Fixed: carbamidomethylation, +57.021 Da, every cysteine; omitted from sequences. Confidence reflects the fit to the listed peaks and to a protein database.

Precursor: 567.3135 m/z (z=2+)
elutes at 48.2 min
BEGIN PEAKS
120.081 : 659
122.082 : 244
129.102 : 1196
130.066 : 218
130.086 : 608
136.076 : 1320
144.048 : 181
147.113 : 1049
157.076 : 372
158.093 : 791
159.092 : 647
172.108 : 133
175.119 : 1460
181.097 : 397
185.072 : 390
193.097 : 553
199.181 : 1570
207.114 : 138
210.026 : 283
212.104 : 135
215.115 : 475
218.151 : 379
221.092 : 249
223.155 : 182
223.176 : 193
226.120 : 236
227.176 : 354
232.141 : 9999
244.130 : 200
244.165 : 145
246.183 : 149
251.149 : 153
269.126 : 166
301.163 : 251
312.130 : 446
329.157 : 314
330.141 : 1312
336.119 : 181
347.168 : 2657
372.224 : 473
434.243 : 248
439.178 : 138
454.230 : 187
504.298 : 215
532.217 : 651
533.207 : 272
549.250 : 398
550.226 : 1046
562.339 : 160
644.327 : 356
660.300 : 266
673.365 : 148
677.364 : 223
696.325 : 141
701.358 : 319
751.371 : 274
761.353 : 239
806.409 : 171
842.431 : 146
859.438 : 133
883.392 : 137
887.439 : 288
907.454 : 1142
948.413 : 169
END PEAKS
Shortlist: {"LITEDKWTK": "almost certain"}
Modified residues: none
Molecular formula: C52H84N12O16
Peaks accounted for:
y1-H2O: 129.102
y1-NH3: 130.086
y1: 147.113
Imm-W: 159.092
a2: 199.181
b2: 227.176
y3: 434.243
y7++: 454.230
y4: 562.339
y5: 677.364
y6: 806.409
y7: 907.454

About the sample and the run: Species of origin: Bombyx mori. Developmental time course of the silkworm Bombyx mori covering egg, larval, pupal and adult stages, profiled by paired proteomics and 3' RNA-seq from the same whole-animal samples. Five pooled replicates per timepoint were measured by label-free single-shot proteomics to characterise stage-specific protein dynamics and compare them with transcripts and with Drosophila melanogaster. The sample: material: whole animal; time: egg, freshly laid (white); stage: egg. Protease used: trypsin. Precursors were fragmented using HCD; instrument: Orbitrap Exploris 480.